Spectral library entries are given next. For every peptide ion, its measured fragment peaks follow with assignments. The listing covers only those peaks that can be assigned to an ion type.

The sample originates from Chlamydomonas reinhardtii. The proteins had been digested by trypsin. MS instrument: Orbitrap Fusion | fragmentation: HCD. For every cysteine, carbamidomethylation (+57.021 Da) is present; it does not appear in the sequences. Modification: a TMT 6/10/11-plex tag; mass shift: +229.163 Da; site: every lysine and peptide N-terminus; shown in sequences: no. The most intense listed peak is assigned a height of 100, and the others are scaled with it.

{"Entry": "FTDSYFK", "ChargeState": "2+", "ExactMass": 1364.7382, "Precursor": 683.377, "mz": [230.1707,349.2445,376.2769,377.2383,450.2914,478.2874,523.3455,593.3153,652.3536,662.3395,674.3740,680.3486,686.4088,773.4418,815.4157,825.4034,843.4114,870.4578,888.4693,989.5172], "intensity": [86,20,35,36,4,15,34,100,4,3,24,25,19,89,13,4,29,2,24,45], "label": ["intact tag","a1","y1","b1","a2","b2","y2","b3","a4","b4-H2O","precursor-H2O^2","b4","y3","y4","a5","b5-H2O","b5","y5-H2O","y5","y6"]}
Est. probability: 99%

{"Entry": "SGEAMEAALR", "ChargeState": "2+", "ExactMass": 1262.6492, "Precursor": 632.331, "mz": [175.1191,230.1705,288.2020,430.2770,503.2693,574.3016,705.3436,761.4014,806.3897,834.3852,905.4256,947.4587,976.4597,1089.5432], "intensity": [92,95,26,49,25,40,39,36,20,69,75,30,100,38], "label": ["y1","intact tag","y2","y4","b3","b4","b5","y7","a6","b6","b7","y9","b8","b9"]}
Est. probability: 99%

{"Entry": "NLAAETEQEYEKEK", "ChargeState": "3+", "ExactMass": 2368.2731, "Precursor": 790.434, "mz": [230.1705,316.2176,344.2130,376.2760,429.3050,431.7919,457.2978,505.3192,528.3361,577.8458,599.3749,642.3722,706.3927,728.4141,770.9211,771.4239,784.4313,784.7619,821.4468,829.4621,862.5837,876.9586,885.9611,921.4822,933.0044,957.0015,991.6266,997.5109,1013.5450,1086.5614,1154.6804,1215.6112,1283.7371], "intensity": [100,9,55,49,17,28,41,24,46,35,26,12,34,42,9,11,48,98,36,20,21,9,17,44,17,51,17,28,27,15,18,21,10], "label": ["intact tag","a1","b1","y1","a2","y3^2","b2","y2","b3","y5^2","b4","y6^2","y7^2","b5","y8^2","y8^2 M+1","precursor-H2O^3","precursor-NH3^3","y9^2","b6","y3","y10-H2O^2","y10^2","y11^2","b12^2","y12^2","y4","b13^2","y13^2","b8","y5","b9","y6"]}
Est. probability: 99%

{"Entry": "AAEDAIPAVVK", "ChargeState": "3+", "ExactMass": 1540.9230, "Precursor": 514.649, "mz": [141.1023,169.0972,230.1698,268.1657,301.2083,367.2341,371.7548,376.2758,473.2964,475.3446,501.2884,574.4135,616.3145,645.4506,659.3556,687.3521,742.5035,772.4409,800.4363,968.5314], "intensity": [12,29,4,14,2,2,26,32,1,49,3,39,53,25,5,100,51,12,53,4], "label": ["PA-CO internal","PA internal","intact tag","PAV internal","b1","PAVV internal","y5^2","y1","a3","y2","b3","y3","b4","y4","a5","b5","y5","a6","b6","b8"]}
Est. probability: 99%

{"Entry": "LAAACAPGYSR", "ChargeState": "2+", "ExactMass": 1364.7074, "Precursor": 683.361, "mz": [136.0760,175.1190,230.1704,315.2593,343.2546,414.2921,485.3269,556.3678,562.2612,579.2858,650.3281,688.4008,716.3978,787.4343,810.3597,881.3922,941.5076,952.4301,1023.4697,1104.5724], "intensity": [17,42,95,22,46,39,22,19,28,27,19,12,43,66,20,34,25,52,100,11], "label": ["immonium Y","y1","intact tag","a1","b1","b2","b3","b4","y5-NH3","y5","y6","a5","b5","b6","y7","y8","b8","y9","y10","b9"]}
Est. probability: 99%

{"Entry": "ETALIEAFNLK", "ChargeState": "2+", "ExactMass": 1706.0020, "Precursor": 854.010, "mz": [230.1704,359.2144,376.2757,531.2962,644.3865,750.4666,757.4616,821.5088,845.0073,845.4986,886.5099,950.5575,957.5448,1063.6338,1104.6289,1218.6743], "intensity": [100,10,24,15,20,9,13,12,45,41,19,17,9,13,10,9], "label": ["intact tag","b1","y1","b3","b4","y4","b5","y5","precursor-H2O^2","precursor-NH3^2","b6","y6","b7","y7","b8","b9"]}
Est. probability: 99%